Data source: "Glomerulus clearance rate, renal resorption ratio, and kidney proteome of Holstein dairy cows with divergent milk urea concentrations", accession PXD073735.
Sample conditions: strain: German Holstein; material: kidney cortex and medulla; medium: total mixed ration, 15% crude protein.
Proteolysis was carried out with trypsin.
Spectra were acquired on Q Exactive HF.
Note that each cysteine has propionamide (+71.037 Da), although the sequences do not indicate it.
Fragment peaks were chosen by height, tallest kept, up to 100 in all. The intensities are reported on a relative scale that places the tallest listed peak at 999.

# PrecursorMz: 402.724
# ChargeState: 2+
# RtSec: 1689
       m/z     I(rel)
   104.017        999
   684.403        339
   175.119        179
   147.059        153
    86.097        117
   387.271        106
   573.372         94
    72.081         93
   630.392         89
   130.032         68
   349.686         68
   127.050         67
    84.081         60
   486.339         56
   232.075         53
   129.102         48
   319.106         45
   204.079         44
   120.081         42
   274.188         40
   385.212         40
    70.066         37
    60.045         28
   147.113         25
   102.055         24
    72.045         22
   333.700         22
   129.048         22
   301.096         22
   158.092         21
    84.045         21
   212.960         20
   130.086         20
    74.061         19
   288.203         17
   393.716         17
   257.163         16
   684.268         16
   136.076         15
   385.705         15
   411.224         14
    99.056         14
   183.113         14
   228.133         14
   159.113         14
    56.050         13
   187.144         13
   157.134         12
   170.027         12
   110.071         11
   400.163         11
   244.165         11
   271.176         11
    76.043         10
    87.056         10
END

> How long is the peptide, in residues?
Residues: 7.

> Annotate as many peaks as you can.
- y1, 175.119
- y2, 274.188
- y3, 387.271
- y4, 486.339
- y5, 573.372
- y6, 630.392
- b2, 232.075
- b3, 319.106
- y1-NH3, 158.092
- y2-NH3, 257.163
- b3-H2O, 301.096
- b4-H2O, 400.163
- a1, 147.059
- a2, 204.079
- precursor-H2O^2, 393.716
- imm S, 60.045
- imm V, 72.081
- imm L/I, 86.097

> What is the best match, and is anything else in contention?
CGSVLVR [99%]